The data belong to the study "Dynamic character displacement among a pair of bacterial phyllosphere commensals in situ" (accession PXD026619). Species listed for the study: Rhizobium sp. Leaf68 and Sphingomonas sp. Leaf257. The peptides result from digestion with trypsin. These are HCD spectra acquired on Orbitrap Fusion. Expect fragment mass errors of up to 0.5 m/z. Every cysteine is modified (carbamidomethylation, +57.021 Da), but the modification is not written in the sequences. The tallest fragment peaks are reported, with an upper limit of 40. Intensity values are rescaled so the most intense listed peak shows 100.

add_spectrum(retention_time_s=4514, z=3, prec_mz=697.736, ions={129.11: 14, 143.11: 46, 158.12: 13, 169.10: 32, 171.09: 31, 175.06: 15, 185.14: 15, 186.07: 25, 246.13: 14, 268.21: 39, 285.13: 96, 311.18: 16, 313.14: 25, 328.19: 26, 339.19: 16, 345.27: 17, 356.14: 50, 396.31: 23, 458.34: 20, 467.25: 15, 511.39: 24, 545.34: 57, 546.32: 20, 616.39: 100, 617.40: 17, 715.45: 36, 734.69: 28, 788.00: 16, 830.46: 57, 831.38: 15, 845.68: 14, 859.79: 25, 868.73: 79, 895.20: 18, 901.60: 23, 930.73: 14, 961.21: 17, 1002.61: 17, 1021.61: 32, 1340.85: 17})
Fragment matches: 143.11 -> a2, 158.12 -> y1-NH3, 171.09 -> b2, 175.06 -> y1, 246.13 -> y2, 268.21 -> b3-NH3, 285.13 -> b3, 328.19 -> y3-NH3 or a4, 339.19 -> b4-NH3, 345.27 -> y3, 356.14 -> b4, 458.34 -> y4, 545.34 -> y5, 546.32 -> y5+i, 616.39 -> y6, 617.40 -> y6+i, 715.45 -> y7, 734.69 -> y15(2+), 830.46 -> y8, 831.38 -> y8+i, 868.73 -> y18(2+), 895.20 -> y19-H2O(2+), 901.60 -> y9, 961.21 -> y20(2+), 1002.61 -> y10, 1340.85 -> y14
Proposed peptides:
- AVNAPAVKPVAATADVASLVAR (prob. 99%)
Molecular formula: C92H159N27O28
Theoretical neutral mass: 2090.1848 Da
Matched intensity: 75%
Cleavages seen: 15 of 21
Precursor neutral mass: 2090.186 Da